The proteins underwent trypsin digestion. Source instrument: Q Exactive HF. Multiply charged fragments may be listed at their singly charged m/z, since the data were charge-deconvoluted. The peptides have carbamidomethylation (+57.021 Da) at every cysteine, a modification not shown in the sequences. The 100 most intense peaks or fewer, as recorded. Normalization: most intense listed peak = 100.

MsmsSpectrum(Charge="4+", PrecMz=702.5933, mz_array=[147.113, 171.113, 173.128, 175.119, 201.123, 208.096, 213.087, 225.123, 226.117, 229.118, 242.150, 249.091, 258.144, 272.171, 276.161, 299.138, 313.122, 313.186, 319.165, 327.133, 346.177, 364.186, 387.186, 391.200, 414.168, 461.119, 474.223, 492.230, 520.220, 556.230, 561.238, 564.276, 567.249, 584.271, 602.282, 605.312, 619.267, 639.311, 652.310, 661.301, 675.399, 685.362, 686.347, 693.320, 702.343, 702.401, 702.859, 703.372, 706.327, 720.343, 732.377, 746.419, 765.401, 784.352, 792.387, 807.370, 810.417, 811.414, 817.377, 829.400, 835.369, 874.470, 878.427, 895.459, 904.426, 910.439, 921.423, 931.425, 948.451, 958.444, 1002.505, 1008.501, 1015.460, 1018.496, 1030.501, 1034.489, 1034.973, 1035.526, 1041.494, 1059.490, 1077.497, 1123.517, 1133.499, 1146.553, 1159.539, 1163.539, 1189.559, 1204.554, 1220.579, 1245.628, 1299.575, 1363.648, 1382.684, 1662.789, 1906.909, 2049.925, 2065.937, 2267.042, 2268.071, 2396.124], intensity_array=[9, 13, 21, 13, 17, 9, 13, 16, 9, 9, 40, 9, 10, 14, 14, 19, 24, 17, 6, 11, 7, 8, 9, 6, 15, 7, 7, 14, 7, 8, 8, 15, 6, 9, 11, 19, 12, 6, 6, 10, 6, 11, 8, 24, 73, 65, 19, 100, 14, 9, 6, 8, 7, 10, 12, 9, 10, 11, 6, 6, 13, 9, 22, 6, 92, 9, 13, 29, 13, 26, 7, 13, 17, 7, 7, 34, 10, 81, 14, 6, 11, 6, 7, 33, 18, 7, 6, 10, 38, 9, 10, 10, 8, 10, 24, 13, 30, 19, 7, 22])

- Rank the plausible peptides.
  1. LQAVESLCSAQHTHVIEPSDLSEEK 0.99

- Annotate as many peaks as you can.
  147.113 = y1 | 225.123 = b2-NH3 | 242.150 = b2 | 258.144 = y2-H2O | 313.186 = b3 | 387.186 = y3-H2O | 474.223 = y4-H2O | 492.230 = y4 | 605.312 = y5 | 720.343 = y6 | 807.370 = y7 | 904.426 = y8 | 910.439 = y16²⁺ | 1015.460 = y9-H2O | 1035.526 = b19-H2O²⁺ | 1041.494 = b10-H2O | 1146.553 = y10 | 1189.559 = y21-H2O²⁺ | 1245.628 = y11 | 1382.684 = y12 | 1906.909 = y17 | 2049.925 = y18-NH3 | 2267.042 = y20 | 2396.124 = y21

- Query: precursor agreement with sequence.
  theoretical_mz=702.5934; error=-0.1 ppm.

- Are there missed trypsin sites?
  None were missed.

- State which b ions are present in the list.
  b2 and b3.